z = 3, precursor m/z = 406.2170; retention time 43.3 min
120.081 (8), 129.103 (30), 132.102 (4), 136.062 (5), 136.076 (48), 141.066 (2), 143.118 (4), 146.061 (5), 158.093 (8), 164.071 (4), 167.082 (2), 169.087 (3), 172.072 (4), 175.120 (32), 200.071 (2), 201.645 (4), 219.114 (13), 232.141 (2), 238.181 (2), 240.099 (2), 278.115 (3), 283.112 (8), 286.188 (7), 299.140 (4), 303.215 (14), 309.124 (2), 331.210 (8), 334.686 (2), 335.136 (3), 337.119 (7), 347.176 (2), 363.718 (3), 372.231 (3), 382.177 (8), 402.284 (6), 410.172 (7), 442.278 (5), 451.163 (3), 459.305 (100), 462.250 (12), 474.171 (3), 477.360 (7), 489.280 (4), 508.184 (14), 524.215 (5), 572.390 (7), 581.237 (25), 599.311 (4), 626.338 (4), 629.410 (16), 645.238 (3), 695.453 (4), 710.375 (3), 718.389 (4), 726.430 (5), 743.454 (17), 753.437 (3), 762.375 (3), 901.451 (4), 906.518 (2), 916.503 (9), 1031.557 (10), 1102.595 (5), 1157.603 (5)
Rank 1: NALRYHMVGR - 0.99
Chemical formula: C52H85N19O13S
Calculated mass: 1215.6295 Da
Mass error: -0.3 ppm
Bond coverage: 8 of 9
From protein: Transforming growth factor-beta-induced protein ig-h3 (TGFBI, Q15582)
Protein's organism: Homo sapiens
Precursor neutral mass: 1215.629 Da
Fragment matches: 136.076 [immonium Y], 158.093 [a2], 175.120 [y1], 232.141 [y2], 331.210 [y3], 462.250 [y4], 599.311 [y5], 762.375 [y6], 901.451 [y7-NH3], 1031.557 [y8], 1102.595 [y9]

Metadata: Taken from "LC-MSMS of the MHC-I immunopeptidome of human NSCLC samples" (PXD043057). Organism: Homo sapiens. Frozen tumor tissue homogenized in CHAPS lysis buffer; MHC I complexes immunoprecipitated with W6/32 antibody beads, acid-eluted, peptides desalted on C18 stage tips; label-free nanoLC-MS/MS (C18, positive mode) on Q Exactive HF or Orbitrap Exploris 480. Experimental condition: material: lung tumor tissue; clinical group: non-small cell lung carcinoma; extract: MHC class I immunoprecipitation (W6/32), eluted peptides. No protease digestion was performed before the peptides were measured.